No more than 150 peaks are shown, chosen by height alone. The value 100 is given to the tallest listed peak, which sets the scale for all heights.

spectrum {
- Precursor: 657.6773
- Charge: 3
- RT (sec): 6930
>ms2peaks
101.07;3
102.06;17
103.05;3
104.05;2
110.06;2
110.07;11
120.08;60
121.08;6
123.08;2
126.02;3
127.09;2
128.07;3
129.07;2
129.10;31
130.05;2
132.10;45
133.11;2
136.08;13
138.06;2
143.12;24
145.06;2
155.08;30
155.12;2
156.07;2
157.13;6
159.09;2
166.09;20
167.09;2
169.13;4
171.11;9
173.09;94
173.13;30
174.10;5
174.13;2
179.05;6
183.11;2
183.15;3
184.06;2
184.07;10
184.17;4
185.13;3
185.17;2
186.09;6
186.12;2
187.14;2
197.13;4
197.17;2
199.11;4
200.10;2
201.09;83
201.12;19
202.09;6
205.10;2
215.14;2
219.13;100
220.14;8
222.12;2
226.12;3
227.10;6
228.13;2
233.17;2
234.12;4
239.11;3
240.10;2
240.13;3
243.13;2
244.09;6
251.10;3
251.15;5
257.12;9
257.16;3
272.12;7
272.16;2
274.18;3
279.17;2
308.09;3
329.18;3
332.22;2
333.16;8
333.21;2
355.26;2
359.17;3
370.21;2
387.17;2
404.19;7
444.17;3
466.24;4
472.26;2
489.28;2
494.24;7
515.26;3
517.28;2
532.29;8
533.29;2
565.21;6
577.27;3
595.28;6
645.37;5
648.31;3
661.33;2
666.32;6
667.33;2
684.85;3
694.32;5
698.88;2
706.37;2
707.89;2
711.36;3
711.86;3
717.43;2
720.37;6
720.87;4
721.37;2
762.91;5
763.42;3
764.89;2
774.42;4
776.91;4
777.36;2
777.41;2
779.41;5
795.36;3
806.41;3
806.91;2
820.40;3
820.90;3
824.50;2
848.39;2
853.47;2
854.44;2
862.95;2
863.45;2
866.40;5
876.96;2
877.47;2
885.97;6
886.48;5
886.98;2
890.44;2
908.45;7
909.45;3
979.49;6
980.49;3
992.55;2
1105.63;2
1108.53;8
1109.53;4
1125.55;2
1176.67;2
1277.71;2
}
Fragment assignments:
- 101.07: imm. Q
- 102.06: imm. E
- 110.07: imm. H
- 120.08: imm. F
- 121.08: imm. F iso1
- 129.07: internal AG
- 132.10: y1+
- 133.11: y1+ iso1
- 157.13: internal AL-CO
- 173.09: a2+
- 174.10: a2+ iso1
- 185.13: internal AL
- 186.09: internal GQ
- 200.10: internal QA
- 201.09: b2+
- 201.12: y2-H2O+
- 202.09: b2+ iso1
- 205.10: internal FG
- 215.14: internal LE-CO
- 219.13: y2+
- 220.14: y2+ iso1
- 239.11: internal HT
- 243.13: internal LE
- 244.09: internal AGD
- 251.15: internal LH
- 257.12: internal GQA
- 272.12: b3+
- 272.16: internal AIS
- 332.22: y3+
- 333.16: internal FGQ
- 370.21: internal GQAI
- 404.19: internal FGQA
- 444.17: b5+
- 666.32: a7+
- 667.33: a7+ iso1
- 694.32: b7+
- 698.88: y13-H2O++
- 707.89: y13++
- 711.86: b14-H2O++
- 777.36: b8-H2O+
- 795.36: b8+
- 820.40: b16++
- 820.90: b16++ iso1
- 848.39: b9-H2O+
- 866.40: b9+
- 885.97: y17++
- 886.48: y17++ iso1
- 886.98: y17++ iso2
- 979.49: b10+
- 980.49: b10+ iso1
- 992.55: y9+
- 1105.63: y10+
- 1108.53: b11+
- 1109.53: b11+ iso1
- 1176.67: y11+
- 1277.71: y12+
Rank 1: AEAGDLHTALEKFGQAISL
Confidence: confident, 99%
Formula: C87H139N23O29
Error: -0.4 ppm
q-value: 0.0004
Source protein: Tetratricopeptide repeat protein 36 (Ttc36, Q8VBW8)
Precursor neutral mass: 1970.010 Da
Order taken from the database: A1-E2, G4-D5, K12-A16

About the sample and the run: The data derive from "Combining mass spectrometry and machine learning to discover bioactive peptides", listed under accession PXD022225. The analysed material came from Mus musculus. Heat-stabilized tissue extracted with 0.5% acetic acid or 6 M urea, 10 kDa MWCO filtration, C8 StageTips, no reduction/alkylation; nano-LC C18 160 min gradient on Q Exactive/QE HF, top6 HCD DDA. Which protease was used? None; the peptides were measured undigested. Note that fragmentation was by HCD.